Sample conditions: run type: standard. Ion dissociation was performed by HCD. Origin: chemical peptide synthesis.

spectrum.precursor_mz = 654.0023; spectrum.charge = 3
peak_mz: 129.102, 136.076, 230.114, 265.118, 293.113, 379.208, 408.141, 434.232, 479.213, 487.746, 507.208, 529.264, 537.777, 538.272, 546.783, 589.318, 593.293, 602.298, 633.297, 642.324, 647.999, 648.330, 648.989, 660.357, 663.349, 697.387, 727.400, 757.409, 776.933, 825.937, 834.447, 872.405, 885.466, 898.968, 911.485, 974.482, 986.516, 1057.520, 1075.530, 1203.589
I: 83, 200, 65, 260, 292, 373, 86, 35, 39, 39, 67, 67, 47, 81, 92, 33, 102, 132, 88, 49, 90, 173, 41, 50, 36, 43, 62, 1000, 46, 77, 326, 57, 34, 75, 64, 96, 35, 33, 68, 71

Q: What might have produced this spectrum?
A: YEDVKPLETQPAEIAEK (prob. 99%)

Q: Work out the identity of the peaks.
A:
129.102: y1-H2O
136.076: imm Y
230.114: internal TQ
265.118: a2
293.113: b2
379.208: y7++
408.141: b3
434.232: y8-H2O++
479.213: a4
487.746: b8++
507.208: b4
529.264: b9-H2O++
538.272: b9++
589.318: y5
593.293: b10-H2O++
602.298: b10++
647.999: precursor-H2O+++
648.330: precursor-NH3+++
660.357: y6
663.349: y12++
727.400: y13++
757.409: y7
776.933: y14++
825.937: y15-NH3++
834.447: y15++
885.466: y8
898.968: y16++
974.482: b8
986.516: y9
1057.520: b9-H2O
1075.530: b9
1203.589: b10

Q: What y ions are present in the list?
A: y5, y6, y7, y8, y9, y12, y13, y14, y15 and y16.

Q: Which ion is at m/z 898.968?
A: m/z: 898.968 | Ion: y16++ | Description: the last 16 residues (EDVKPLETQPAEIAEK), charge 2+

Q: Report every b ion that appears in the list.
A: b2, b3, b4, b8, b9 and b10.